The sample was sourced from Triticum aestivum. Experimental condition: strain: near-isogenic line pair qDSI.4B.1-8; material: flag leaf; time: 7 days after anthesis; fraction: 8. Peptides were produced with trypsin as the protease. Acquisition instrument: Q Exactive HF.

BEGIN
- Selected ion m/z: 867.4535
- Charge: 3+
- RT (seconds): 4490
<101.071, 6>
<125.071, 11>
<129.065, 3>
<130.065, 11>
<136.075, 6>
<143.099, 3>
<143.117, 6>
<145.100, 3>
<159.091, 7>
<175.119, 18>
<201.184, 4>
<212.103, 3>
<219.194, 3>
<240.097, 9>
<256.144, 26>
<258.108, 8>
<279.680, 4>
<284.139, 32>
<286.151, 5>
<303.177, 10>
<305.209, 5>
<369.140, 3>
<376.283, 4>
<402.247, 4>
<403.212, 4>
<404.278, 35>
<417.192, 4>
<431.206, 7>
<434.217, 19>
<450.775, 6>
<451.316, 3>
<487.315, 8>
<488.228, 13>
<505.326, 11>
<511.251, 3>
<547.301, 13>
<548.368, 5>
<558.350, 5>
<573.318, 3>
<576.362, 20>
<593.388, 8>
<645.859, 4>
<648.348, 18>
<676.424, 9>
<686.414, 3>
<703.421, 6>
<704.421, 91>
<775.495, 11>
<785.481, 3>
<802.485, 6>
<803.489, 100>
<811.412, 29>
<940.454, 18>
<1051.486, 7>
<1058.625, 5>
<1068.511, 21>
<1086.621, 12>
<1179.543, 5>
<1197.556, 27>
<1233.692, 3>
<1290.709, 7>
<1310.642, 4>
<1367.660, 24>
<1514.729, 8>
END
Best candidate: [iTRAQ8plex]-VTAQVPWFGIEQEYTLMQR
Confidence: 99%
Next best: nothing close
Elemental formula: C112[13C]7H182N29[15N]O33S
Calculated mass: 2599.3411 Da
Mass error: -1.0 ppm
Intensity explained: 86%
Cleavages seen: 17 of 18
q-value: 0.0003
Stretches of unproven order: P6-W7
Marked peaks: imm. Q = 101.071 | imm. Y = 136.075 | imm. W = 159.091 | y1 = 175.119 | internal EQ-18 = 240.097 | internal PW-28 = 256.144 | internal EQ = 258.108 | internal PW = 284.139 | y2-17 = 286.151 | y2 = 303.177 | a1 = 376.283 | b1 = 404.278 | y3-17 = 417.192 | internal PWF = 431.206 | y3 = 434.217 | b2-18 = 487.315 | internal PWFG = 488.228 | b2 = 505.326 | y4 = 547.301 | a3 = 548.368 | b3-18 = 558.350 | b3 = 576.362 | y5 = 648.348 | a4 = 676.424 | b4-18 = 686.414 | b4 = 704.421 | a5 = 775.495 | b5-18 = 785.481 | b5 = 803.489 | y6 = 811.412 | y7 = 940.454 | y8-17 = 1051.486 | a7 = 1058.625 | y8 = 1068.511 | b7 = 1086.621 | y9-18 = 1179.543 | y9 = 1197.556 | b8 = 1233.692 | b9 = 1290.709 | y10 = 1310.642 | y11 = 1367.660 | y12 = 1514.729